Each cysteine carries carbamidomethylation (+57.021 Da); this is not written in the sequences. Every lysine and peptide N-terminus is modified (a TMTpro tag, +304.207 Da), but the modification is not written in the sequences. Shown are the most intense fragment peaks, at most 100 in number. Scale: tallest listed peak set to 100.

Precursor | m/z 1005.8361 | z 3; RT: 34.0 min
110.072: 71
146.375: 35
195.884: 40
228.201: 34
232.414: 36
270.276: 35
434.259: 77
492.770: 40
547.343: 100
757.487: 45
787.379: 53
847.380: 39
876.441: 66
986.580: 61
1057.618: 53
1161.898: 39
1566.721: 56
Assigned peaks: 787.38 (y7+) | 434.26 (b1+) | 547.34 (b2+) | 757.49 (b4+) | 986.58 (b6+) | 1057.62 (b7+) | 110.07 (imm H)
Match: ELPLTQAPSAHSSITSGSCPGTPEMR, probability 60%

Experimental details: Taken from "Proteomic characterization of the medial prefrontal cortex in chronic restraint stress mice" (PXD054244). Sample species: Mus musculus. Recorded for this sample: material: medial prefrontal cortex. The proteins underwent trypsin digestion. The mass spectrometer used for acquisition was Orbitrap Fusion Lumos.